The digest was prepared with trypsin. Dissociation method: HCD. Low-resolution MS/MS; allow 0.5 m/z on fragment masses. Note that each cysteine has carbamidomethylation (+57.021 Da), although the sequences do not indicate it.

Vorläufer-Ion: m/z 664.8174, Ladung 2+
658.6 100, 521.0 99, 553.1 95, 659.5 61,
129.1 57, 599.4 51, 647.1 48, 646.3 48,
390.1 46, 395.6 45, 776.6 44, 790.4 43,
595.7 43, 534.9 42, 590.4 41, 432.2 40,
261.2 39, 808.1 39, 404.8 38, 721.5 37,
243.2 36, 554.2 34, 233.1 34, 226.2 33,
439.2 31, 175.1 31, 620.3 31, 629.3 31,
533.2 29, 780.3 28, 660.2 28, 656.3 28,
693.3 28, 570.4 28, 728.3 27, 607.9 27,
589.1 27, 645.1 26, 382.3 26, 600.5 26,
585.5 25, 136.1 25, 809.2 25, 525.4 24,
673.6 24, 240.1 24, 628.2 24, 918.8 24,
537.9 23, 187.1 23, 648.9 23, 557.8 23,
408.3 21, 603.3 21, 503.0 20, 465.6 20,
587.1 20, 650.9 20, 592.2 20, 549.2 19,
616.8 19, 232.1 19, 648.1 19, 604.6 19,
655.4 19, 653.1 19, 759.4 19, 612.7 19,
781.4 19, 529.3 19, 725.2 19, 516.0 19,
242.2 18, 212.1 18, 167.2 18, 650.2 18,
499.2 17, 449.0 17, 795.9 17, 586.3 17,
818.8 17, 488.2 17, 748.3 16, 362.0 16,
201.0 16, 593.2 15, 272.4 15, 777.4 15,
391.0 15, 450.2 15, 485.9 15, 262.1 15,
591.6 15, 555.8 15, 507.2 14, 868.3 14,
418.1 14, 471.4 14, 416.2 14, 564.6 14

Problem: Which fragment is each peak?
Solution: 129.1 (a1) | 136.1 (imm. Y) | 261.2 (y2) | 416.2 (b4) | 521.0 (y4) | 553.1 (b5) | 554.2 (b5 iso1) | 599.4 (b11++) | 650.2 (b6) | 721.5 (b7) | 776.6 (y7)

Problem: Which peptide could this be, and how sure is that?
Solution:
  RDSGHPASPYEI (prob. 0.99)

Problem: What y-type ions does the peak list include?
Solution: y2, y4 and y7.

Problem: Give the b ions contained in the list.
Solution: b4, b5, b6, b7 and b11.